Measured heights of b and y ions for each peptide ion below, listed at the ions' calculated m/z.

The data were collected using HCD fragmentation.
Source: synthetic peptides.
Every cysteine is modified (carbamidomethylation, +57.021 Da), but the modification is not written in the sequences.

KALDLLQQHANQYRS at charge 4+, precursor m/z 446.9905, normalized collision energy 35
106.050[15] [y1] 200.139[6] [b2] 262.151[13] [y2]
313.223[24] [b3] 425.214[23] [y3] 428.250[69] [b4]
438.210[53] [y7^2] 502.239[5] [y8^2] 541.334[100] [b5]
553.273[13] [y4] 566.268[12] [y9^2] 616.841[1] [b11^2]
622.810[11] [y10^2] 654.419[6] [b6] 667.316[30] [y5]
738.353[41] [y6] 875.412[23] [y7] 1003.470[3] [y8]

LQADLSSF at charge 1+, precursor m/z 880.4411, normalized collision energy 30
166.086[5] [y1] 242.150[100] [b2] 253.118[15] [y2]
313.187[22] [b3] 340.150[12] [y3] 428.214[84] [b4]
453.234[2] [y4] 541.298[17] [b5] 628.330[8] [b6]
639.298[3] [y6] 715.362[3] [b7]

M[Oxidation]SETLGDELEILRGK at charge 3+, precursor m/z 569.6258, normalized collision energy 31
147.113[10] [y1] 204.134[9] [y2] 235.075[33] [b2]
293.705[8] [y5^2] 358.227[7] [y6^2] 360.235[18] [y3]
364.117[14] [b3] 414.769[17] [y7^2] 465.165[7] [b4]
473.319[45] [y4] 479.290[11] [y8^2] 536.803[11] [y9^2]
565.314[86] [y10^2] 586.404[67] [y5] 621.856[54] [y11^2]
672.380[64] [y12^2] 715.446[100] [y6] 736.901[41] [y13^2]
750.297[8] [b7] 780.417[38] [y14^2] 828.530[28] [y7]
879.340[14] [b8] 957.573[10] [y8] 1072.600[8] [y9]
1129.621[27] [y10] 1242.705[4] [y11]

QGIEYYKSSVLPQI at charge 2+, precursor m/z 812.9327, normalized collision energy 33
186.087[11] [b2] 260.160[16] [y2] 299.171[20] [b3]
357.213[100] [y3] 428.214[7] [b4] 470.297[8] [y4]
591.277[4] [b5] 754.341[4] [b6] 871.525[2] [y8]
882.436[2] [b7] 969.468[2] [b8] 1034.588[2] [y9]
1056.500[3] [b9] 1155.568[3] [b10] 1268.652[7] [b11]

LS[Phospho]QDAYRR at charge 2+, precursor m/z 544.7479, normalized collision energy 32
175.119[62] [y1] 283.164[100] [y4^2] 331.220[4] [y2]
340.677[14] [y5^2] 404.707[36] [y6^2] 488.206[3] [y7^2]
494.283[7] [y3] 565.320[34] [y4] 680.347[12] [y5]
808.406[3] [y6]

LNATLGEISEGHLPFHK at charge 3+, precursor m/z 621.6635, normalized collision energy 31
147.113[9] [y1] 228.134[89] [b2] 284.172[21] [y2]
299.171[24] [b3] 389.722[3] [y6^2] 400.219[9] [b4]
418.232[3] [y7^2] 431.240[6] [y3] 482.754[4] [y8^2]
513.303[3] [b5] 526.270[17] [y9^2] 528.293[88] [y4]
582.812[22] [y10^2] 611.807[4] [b12^2] 641.377[20] [y5]
647.333[12] [y11^2] 668.349[4] [b13^2] 675.844[100] [y12^2]
699.367[2] [b7] 732.386[74] [y13^2] 778.436[10] [y6]
782.910[40] [y14^2] 818.428[56] [y15^2] 835.457[27] [y7]
875.450[23] [y16^2] 964.500[13] [y8] 1051.532[51] [y9]
1164.616[20] [y10] 1222.606[5] [b12] 1293.659[5] [y11]
1350.680[22] [y12] 1463.764[4] [y13]